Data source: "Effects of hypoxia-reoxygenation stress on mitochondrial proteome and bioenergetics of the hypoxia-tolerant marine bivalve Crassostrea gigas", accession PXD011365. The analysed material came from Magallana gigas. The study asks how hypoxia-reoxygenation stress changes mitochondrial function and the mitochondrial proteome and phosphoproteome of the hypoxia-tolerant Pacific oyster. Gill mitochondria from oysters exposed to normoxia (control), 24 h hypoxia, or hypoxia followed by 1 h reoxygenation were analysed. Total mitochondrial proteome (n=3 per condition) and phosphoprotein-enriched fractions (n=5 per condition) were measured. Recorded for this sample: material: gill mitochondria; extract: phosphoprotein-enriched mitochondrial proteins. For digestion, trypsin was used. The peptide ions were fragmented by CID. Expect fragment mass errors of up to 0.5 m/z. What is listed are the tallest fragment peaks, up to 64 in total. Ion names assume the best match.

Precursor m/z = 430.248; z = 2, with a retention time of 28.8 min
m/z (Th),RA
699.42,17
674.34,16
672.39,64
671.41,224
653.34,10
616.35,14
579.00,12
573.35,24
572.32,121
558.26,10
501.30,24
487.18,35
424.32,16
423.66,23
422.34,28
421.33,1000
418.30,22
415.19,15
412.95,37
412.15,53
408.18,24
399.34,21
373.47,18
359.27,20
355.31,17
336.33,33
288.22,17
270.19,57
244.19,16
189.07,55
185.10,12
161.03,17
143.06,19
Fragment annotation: 501.30: y4 | 359.27: b3 +KDD | 487.18: b4 +Q | 572.32: a5 | 421.33: precursor-H2O++
First choice: KDDQLLK, probability 0.45 / TSVTQVPK, probability 0.15
Neutral mass: 858.481 Da